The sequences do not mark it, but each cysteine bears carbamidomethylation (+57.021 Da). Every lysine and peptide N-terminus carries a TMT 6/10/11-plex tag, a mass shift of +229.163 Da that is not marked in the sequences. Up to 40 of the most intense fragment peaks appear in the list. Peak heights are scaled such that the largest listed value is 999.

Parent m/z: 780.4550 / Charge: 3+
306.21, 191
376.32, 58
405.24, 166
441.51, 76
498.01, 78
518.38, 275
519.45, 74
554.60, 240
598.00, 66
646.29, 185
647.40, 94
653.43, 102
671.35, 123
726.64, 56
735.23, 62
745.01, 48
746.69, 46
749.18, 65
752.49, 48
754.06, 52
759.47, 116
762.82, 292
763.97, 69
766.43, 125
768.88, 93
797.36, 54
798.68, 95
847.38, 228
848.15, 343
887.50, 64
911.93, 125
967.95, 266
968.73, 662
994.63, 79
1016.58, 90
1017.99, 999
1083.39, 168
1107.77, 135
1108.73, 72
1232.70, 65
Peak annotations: 306.21 is y2, 405.24 is y3, 518.38 is y4, 519.45 is y4+i, 554.60 is b9²⁺, 598.00 is b10²⁺, 646.29 is y5, 647.40 is y5+i, 653.43 is b5-H2O or b11-H2O²⁺, 671.35 is b5, 759.47 is y6, 766.43 is b6-H2O, 847.38 is b14²⁺, 887.50 is y7, 911.93 is b15²⁺, 967.95 is b16²⁺, 994.63 is b8, 1016.58 is y8, 1017.99 is b17²⁺, 1083.39 is b18²⁺, 1107.77 is b9, 1108.73 is b9+i, 1232.70 is y10
Assignment: LLGASLPLLSEEQLQLVMR
Match confidence: 99%
Modifications: only the fixed ones
Elemental formula: C102[13C]4H184N25[15N]O30S
Calculated monoisotopic mass: 2338.3497 Da
Error: -2.8 ppm
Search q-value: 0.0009
Source protein: Myb-binding protein 1A (Mybbp1a, Q7TPV4)

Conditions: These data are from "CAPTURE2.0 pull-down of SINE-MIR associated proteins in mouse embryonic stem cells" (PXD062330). The sample derives from Mus musculus. The sample: strain: embryonic stem cells; material: cells; extract: CAPTURE2.0 biotin pull-down (biotinylated dCas9 with MIR-targeting sgRNAs). The protein sample was treated with trypsin for digestion. The peptide ions were fragmented by CID; the mass spectrometer was Orbitrap Eclipse. Expect fragment mass errors of up to 0.5 m/z.